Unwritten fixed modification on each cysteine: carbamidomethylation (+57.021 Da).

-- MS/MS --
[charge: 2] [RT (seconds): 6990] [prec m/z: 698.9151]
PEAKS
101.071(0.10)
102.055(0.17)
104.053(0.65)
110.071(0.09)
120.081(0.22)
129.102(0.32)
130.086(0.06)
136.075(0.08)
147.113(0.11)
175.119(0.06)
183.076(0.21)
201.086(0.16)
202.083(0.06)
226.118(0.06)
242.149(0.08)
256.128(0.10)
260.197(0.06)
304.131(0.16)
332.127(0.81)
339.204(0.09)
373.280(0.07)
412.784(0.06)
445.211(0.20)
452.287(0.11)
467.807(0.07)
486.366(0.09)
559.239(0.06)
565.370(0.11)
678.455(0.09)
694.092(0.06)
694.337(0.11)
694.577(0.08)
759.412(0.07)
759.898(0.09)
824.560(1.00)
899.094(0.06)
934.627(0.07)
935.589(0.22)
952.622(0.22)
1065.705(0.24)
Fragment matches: 147.113 [y(1) +K], 260.197 [y(2) +L], 373.280 [y(3) +L], 486.366 [y(4) +I], 824.560 [y(7) +PQI], 412.784 [y(7)++], 952.622 [y(8) +Q], 1065.705 [y(9) +L], 201.086 [b(2) +[Acetyl]-SA], 332.127 [b(3) +M], 445.211 [b(4) +L], 129.102 [y(1)-H2O], 130.086 [y(1)-NH3], 935.589 [y(8)-NH3], 183.076 [b(2)-H2O], 102.055 [a(1)], 304.131 [a(3)], 226.118 [internal-QP], 242.149 [internal-LQ], 339.204 [internal-LQP], 452.287 [internal-PQII], 565.370 [internal-PQIIL], 678.455 [internal-PQIILL], 101.071 [imm Q], 104.053 [imm M]
Leading candidate: [Acetyl]-SAMLQPQIILLK
P(correct): 0.99
Chemical formula: C64H113N15O17S | Backbone bonds with an ion: 8 of 11 | Residues the ladder does not order: S1-A2, P6-I8

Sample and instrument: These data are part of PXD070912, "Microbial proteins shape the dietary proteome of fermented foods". Digest: trypsin. Mass spectrometer Orbitrap Exploris 480, fragmentation HCD.